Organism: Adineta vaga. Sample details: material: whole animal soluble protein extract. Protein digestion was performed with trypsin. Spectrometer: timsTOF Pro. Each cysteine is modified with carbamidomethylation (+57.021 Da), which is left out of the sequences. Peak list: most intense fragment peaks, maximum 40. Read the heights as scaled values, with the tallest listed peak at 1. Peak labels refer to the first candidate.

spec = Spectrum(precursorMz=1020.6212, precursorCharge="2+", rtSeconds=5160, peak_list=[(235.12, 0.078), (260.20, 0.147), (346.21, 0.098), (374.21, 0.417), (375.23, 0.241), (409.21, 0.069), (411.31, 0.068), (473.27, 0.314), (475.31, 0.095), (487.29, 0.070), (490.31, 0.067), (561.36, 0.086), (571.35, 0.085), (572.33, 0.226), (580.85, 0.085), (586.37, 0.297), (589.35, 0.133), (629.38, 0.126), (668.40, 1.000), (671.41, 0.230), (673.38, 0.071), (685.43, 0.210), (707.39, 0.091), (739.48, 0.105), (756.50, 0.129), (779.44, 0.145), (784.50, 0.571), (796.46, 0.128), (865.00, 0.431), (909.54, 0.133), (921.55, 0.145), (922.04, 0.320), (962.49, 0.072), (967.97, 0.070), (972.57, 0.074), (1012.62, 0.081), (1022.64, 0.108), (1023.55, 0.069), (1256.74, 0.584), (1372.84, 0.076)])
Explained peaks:
235.12,internal-PH
260.20,y2
374.21,internal-LPY
375.23,y3
409.21,internal-PPVD
487.29,internal-LPYL
571.35,y5
589.35,internal-PHLIQ
668.40,y6
685.43,b6
707.39,internal-PYLVPH
779.44,y7-NH3
784.50,b7
796.46,y7
865.00,y15 2+
909.54,y8
921.55,y16 2+
1256.74,y11
1372.84,b12
Sequences that fit:
* VVLPYLVPHLIQPPVDIK [confident]
Modified residues: none
Mass error: +4.7 ppm
Cleavages seen: 10 of 17
Neutral mass: 2039.228 Da